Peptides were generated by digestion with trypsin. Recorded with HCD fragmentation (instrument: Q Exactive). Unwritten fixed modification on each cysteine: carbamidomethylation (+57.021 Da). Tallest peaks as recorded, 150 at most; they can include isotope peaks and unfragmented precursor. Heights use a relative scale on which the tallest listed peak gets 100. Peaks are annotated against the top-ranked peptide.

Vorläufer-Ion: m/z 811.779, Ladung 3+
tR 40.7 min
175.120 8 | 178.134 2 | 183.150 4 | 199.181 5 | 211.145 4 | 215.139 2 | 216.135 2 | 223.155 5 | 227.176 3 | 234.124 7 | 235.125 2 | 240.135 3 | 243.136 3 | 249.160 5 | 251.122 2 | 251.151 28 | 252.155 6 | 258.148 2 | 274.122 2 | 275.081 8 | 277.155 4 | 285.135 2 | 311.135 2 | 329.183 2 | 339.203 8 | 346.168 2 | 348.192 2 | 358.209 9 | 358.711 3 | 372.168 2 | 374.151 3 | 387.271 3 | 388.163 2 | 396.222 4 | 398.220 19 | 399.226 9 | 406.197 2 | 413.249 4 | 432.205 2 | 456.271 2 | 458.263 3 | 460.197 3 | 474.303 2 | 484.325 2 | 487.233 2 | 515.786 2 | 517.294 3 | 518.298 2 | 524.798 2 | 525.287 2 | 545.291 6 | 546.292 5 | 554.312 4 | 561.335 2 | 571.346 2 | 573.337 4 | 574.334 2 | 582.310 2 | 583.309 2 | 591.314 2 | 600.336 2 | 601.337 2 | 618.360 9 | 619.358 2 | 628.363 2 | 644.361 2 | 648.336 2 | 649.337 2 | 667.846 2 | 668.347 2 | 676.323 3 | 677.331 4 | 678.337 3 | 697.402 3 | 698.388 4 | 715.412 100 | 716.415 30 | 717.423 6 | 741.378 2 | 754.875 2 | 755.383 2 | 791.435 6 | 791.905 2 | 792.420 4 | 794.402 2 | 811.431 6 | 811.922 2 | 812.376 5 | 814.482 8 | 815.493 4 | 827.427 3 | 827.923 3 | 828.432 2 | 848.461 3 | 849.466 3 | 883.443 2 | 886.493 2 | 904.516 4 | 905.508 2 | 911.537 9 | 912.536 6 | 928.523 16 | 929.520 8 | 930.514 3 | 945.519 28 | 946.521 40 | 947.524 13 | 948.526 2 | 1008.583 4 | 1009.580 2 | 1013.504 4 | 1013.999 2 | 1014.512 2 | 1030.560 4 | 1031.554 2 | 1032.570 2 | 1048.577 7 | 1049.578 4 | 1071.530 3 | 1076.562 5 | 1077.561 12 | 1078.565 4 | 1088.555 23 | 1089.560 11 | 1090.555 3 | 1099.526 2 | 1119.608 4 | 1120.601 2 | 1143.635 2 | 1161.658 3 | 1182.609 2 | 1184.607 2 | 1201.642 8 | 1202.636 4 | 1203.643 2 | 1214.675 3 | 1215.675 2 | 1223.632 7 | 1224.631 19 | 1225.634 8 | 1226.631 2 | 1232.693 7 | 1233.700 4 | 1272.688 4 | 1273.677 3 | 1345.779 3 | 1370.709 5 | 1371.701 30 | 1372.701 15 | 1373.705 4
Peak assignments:
175.120 → y1 +R
387.271 → y3 +LV
474.303 → y4 +S
561.335 → y5 +S
618.360 → y6 +G
715.412 → y7 +P
358.209 → y7++
814.482 → y8 +V
928.523 → y9 +N
1088.555 → y10 +C
1201.642 → y11 +I
1272.688 → y12 +A
458.263 → b4
571.346 → b5 +L
628.363 → b6 +G
791.435 → b7 +Y
396.222 → b7++
904.516 → b8 +L
1048.577 → b10 +GS
1161.658 → b11 +L
1232.693 → b12 +A
1345.779 → b13 +I
697.402 → y7-H2O
698.388 → y7-NH3
1071.530 → y10-NH3
1184.607 → y11-NH3
1030.560 → b10-H2O
515.786 → b10-H2O++
1143.635 → b11-H2O
1214.675 → b12-H2O
215.139 → int EL-CO
216.135 → int SK
240.135 → int KE-H2O
243.136 → int EL
249.160 → int YL-CO
258.148 → int KE
274.122 → int IC
275.081 → int CN
277.155 → int YL
329.183 → int GSLA
374.151 → int CNV
388.163 → int ICN
487.233 → int ICNV
358.711 → y7++ isotope
619.358 → y6 isotope
716.415 → y7 isotope
717.423 → y7 2nd isotope
815.493 → y8 isotope
929.520 → y9 isotope
1031.554 → b10-H2O isotope
1049.578 → b10 isotope
1089.560 → y10 isotope
1090.555 → y10 2nd isotope
1202.636 → y11 isotope
1203.643 → y11 2nd isotope
1215.675 → b12-H2O isotope
1233.700 → b12 isotope
Sequence: LSKELGYLGSLAICNVPGSSLVR
Estimated probability: 99%
Modified residues: only the fixed ones
Monoisotopic mass: 2432.3097 Da
Intensity explained: 44%
Cleavages seen: 17 of 22
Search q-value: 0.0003
Measured neutral mass: 2432.315 Da
Residues whose order the peaks leave open: L1-E4, G9-S10, L21-V22